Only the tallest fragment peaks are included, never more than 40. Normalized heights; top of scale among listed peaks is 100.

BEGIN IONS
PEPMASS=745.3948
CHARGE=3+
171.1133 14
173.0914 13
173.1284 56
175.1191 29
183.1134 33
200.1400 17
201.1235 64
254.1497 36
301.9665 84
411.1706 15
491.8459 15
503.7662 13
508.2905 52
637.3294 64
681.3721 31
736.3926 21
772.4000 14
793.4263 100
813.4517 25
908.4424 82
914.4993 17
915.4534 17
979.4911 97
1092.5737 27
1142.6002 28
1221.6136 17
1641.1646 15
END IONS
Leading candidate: VTAVDAKGATVELADGVEGYLR
Conf.: 0.99
Runners-up: none
PTMs: none
Mass error: +1.6 ppm
Bond coverage: 12 of 21
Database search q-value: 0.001
Neutral mass: 2233.163 Da
Order not shown by the fragments: V1-T2, A3-A9, G19-L21
Peak assignments:
m/z 175.1191: y1
m/z 508.2905: y4
m/z 637.3294: y5
m/z 736.3926: y6
m/z 793.4263: y7
m/z 908.4424: y8
m/z 979.4911: y9
m/z 1092.5737: y10
m/z 1221.6136: y11
m/z 201.1235: b2
m/z 813.4517: b9
m/z 914.4993: b10
m/z 1142.6002: b12
m/z 183.1134: b2-H2O
m/z 254.1497: b3-H2O
m/z 173.1284: a2
m/z 171.1133: AV internal
m/z 173.0914: TA internal
m/z 200.1400: AK internal

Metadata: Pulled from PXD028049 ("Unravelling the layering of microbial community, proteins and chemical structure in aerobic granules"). Experimental condition: organism: microbial community (aerobic granular sludge); extract: cation exchange resin layer extraction, protein. The peptides come from proteins digested with trypsin. The peptides were measured on Q Exactive HF.